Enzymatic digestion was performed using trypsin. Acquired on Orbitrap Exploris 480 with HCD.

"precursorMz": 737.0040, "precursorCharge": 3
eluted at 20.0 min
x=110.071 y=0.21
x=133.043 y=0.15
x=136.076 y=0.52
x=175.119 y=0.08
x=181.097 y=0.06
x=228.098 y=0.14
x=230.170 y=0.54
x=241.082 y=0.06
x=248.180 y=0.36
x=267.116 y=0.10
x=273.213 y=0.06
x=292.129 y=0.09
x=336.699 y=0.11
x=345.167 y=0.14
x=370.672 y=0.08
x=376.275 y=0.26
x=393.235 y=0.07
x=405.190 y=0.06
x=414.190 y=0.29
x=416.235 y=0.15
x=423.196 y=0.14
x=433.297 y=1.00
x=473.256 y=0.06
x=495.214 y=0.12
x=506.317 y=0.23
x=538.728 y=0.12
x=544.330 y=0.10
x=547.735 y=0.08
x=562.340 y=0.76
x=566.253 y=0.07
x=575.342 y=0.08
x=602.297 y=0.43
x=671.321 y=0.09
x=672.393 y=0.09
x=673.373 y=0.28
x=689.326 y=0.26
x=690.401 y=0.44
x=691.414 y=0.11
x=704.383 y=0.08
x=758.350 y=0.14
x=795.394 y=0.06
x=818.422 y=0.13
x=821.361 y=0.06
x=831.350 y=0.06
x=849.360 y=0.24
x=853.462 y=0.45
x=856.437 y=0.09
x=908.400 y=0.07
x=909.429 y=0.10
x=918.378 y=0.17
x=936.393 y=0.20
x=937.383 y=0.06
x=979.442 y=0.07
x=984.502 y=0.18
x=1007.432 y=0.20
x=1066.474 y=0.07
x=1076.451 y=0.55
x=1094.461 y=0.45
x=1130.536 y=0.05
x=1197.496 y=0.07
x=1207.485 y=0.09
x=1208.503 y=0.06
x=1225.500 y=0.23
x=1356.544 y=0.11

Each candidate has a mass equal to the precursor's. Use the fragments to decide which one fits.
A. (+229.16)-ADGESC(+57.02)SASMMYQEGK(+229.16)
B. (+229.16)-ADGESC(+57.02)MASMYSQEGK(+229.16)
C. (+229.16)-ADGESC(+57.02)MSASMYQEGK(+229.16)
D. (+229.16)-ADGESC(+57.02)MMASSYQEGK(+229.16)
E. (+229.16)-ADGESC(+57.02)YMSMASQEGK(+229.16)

A

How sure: secure
Interpreted peaks:
immonium C(cam): 133.043
immonium Y: 136.076
cleaved tag: 230.170
a1+: 273.213
internal YQ: 292.129
y4-H2O++: 336.699
y1+: 376.275
b2+: 416.235
y2+: 433.297
b3+: 473.256
y3-H2O+: 544.330
y3+: 562.340
b4+: 602.297
b5-H2O+: 671.321
y4-H2O+: 672.393
y4-NH3+: 673.373
b5+: 689.326
y4+: 690.401
a6+: 821.361
b6-H2O+: 831.350
b6+: 849.360
y5+: 853.462
a7+: 908.400
b7-H2O+: 918.378
b7+: 936.393
y6+: 984.502
b8+: 1007.432
b9-H2O+: 1076.451
b9+: 1094.461
b10-H2O+: 1207.485
b10+: 1225.500
b11+: 1356.544